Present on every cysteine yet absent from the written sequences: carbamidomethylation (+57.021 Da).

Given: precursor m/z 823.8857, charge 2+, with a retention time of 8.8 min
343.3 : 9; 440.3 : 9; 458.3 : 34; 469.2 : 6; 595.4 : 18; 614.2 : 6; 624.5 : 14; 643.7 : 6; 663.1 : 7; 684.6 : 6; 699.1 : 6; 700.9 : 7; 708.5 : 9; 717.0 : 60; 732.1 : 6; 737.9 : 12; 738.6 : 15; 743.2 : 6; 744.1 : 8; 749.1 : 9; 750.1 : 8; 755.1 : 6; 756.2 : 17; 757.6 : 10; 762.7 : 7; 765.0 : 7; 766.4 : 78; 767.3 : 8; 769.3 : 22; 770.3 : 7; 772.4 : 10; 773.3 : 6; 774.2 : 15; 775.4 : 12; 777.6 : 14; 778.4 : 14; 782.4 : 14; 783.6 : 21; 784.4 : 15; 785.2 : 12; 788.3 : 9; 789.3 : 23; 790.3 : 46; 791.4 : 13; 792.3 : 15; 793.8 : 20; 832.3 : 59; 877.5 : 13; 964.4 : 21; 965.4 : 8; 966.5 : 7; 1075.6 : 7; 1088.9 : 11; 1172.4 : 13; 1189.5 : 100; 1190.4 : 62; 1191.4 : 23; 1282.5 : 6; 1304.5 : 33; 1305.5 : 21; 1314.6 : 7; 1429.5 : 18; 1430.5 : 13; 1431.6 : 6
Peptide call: DVKDPQSSGSQANDAK [almost certain]
PTMs: none
Intensity explained: 53%
Cleavages seen: 9 of 15
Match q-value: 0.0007
Measured neutral mass: 1645.757 Da
Order taken from the database: P5-Q6, G9-N13, A15-K16
Fragment ions: y8 = 790.3, y9 +S = 877.5, y10 +S = 964.4, y12 +PQ = 1189.5, y12++ = 595.4, y13 +D = 1304.5, y14++ +K = 717.0, y15++ +V = 766.4, b3 +DVK = 343.3, b4 +D = 458.3, b7 +PQS = 770.3, b13 = 1314.6, b14 +D = 1429.5, y12-NH3 = 1172.4, b4-H2O = 440.3, y8 isotope = 791.4, y10 isotope = 965.4, y12 isotope = 1190.4, y13 isotope = 1305.5, b14 isotope = 1430.5

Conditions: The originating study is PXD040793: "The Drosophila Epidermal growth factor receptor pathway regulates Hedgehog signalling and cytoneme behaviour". Sample from Drosophila melanogaster. Larvae expressing UAS-Ihog-RFP or UAS-RFP (act-Gal4, Gal80ts, 18 h); RFP-Trap agarose immunoprecipitation; single SDS-PAGE gel slice, in-gel trypsin digestion; nanoLC C18 150 min gradient; LTQ-Orbitrap Velos DDA top20 CID. Conditions of this sample: material: whole larvae; genotype: act-Gal4, Gal80ts > UAS-Ihog-RFP; treatment: RFP-Trap pull-down of Ihog-RFP; time: 18 h transgene expression; extract: RFP-Trap immunoprecipitate. The digestion used trypsin. MS/MS on LTQ Orbitrap Velos, fragmentation by CID. MS2 resolution: low (0.5 m/z tolerance).